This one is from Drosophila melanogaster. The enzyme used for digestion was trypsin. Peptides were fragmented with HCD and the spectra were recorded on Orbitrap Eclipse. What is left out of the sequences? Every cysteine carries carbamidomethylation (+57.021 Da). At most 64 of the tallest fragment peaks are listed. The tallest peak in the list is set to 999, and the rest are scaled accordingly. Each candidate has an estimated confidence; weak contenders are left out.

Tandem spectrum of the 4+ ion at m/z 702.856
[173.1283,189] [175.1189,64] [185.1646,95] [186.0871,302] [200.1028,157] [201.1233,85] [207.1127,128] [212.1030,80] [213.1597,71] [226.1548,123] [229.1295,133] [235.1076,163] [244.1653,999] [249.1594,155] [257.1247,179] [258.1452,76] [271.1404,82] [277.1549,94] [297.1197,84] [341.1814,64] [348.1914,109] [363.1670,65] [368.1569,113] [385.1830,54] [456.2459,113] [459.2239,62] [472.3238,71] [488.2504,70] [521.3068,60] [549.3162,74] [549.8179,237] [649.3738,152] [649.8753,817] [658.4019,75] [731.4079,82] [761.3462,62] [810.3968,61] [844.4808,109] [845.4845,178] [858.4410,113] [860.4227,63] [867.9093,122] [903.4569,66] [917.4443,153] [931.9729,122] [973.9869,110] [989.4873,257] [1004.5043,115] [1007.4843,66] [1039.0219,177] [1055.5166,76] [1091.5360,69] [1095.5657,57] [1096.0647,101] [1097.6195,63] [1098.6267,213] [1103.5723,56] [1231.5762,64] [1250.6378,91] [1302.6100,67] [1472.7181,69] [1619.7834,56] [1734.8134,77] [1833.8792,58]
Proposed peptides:
1. GGAAQAYLVDFGLASHFVTGDFKPDPK (confident, 99%)
PTMs: none | Matched intensity: 46% | Protein match: Nucleosomal histone kinase 1 (ball, Q7KRY6) | Precursor neutral mass: 2807.395 Da | Residues whose order the peaks leave open: G1-A3, A6-Y7, G12-H16, G20-D21, F22-K23, P24-D25, P26-K27
Assigned peaks:
m/z 244.1653: y2
m/z 456.2459: y4
m/z 731.4079: y6
m/z 903.4569: y8
m/z 1004.5043: y9
m/z 1103.5723: y10
m/z 1250.6378: y11
m/z 858.4410: y16++
m/z 931.9729: y17++
m/z 989.4873: y18++
m/z 1039.0219: y19++
m/z 1095.5657: y20++
m/z 186.0871: b3
m/z 257.1247: b4
m/z 385.1830: b5
m/z 226.1548: y2-H2O
m/z 341.1814: y3-H2O
m/z 368.1569: b5-NH3
m/z 229.1295: a4
m/z 200.1028: internal-GAA
m/z 258.1452: internal-VTG
m/z 271.1404: internal-AAQ
m/z 348.1914: internal-AYL
m/z 363.1670: internal-QAY
m/z 488.2504: internal-DFKP
m/z 1096.0647: y20++ iso1